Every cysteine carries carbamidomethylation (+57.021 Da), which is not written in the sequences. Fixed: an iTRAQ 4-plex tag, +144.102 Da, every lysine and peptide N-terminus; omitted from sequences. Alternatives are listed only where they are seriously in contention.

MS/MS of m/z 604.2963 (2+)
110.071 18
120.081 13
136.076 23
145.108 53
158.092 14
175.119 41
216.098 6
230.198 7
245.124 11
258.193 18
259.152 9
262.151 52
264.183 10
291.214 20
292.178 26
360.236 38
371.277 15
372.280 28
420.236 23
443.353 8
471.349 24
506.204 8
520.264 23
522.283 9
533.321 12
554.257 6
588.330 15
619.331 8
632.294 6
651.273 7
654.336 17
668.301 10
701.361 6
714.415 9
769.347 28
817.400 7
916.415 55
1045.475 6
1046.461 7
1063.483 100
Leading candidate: FFTNYESR
P(correct): 99%
Mods: only the fixed ones; Theoretical neutral mass: 1206.5791 Da; Precursor error: -0.9 ppm; Share of listed intensity explained: 49%; From protein: Pyridoxine-5'-phosphate oxidase (Pnpo, Q91XF0); Location: 109-116; Species: Mus musculus
Matched peaks:
immonium F	120.081
immonium Y	136.076
tag ion	145.108
y1-NH3+	158.092
y1+	175.119
TN internal	216.098
y2-NH3+	245.124
y2+	262.151
a1+	264.183
b1+	292.178
b3-H2O+	522.283
y4+	554.257
y5-NH3+	651.273
b4+	654.336
y5+	668.301
y6+	769.347
b5+	817.400
y7+	916.415

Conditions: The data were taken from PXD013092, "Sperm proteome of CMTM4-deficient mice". This one is from Mus musculus. Sample details: material: sperm; itraq mix: Cmtm4 knockout and wild type. The digesting enzyme was trypsin. These spectra were measured on Q Exactive.